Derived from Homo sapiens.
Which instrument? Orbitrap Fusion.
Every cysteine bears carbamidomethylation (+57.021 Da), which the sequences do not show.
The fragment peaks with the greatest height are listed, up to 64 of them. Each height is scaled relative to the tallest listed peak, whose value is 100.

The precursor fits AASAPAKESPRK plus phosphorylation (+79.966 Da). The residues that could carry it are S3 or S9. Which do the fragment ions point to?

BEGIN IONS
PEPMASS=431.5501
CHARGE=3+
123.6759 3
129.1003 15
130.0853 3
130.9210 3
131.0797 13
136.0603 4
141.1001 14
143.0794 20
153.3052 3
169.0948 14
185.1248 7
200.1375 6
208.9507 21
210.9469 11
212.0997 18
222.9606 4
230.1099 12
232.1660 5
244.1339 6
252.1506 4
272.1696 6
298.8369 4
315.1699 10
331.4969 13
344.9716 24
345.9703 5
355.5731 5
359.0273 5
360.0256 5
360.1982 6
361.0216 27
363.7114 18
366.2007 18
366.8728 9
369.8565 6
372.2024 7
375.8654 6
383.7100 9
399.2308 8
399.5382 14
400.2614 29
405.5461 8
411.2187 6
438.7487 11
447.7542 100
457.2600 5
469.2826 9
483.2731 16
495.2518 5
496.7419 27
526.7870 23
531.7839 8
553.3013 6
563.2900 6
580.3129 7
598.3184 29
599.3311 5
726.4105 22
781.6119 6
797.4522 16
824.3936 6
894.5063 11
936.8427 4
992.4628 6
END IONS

Site: S9. Peptide: AASAPAKES(+79.97)PRK. The assignment to S9 agrees with b3 at 230.1099, y8++ at 496.7419 and y6 at 824.3936, while the assignment to S3 does not.

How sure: 99%
What each peak is:
y8-H3PO4++: 447.7542
y3: 400.2614
y5-H3PO4: 598.3184
y8++: 496.7419
y10-H3PO4++: 526.7870
y6-H3PO4: 726.4105
b2: 143.0794
b3-H2O: 212.0997
y6-H3PO4++: 363.7114
y7-H3PO4: 797.4522
y9-H3PO4++: 483.2731
y1-H2O: 129.1003
int. AP-CO: 141.1001
int. AP: 169.0948
b3: 230.1099
y8-H3PO4: 894.5063
y4-H3PO4: 469.2826
y7-H3PO4++: 399.2308
y6: 824.3936
int. AK: 200.1375
y5-H3PO4 isotope: 599.3311
y1-NH3: 130.0853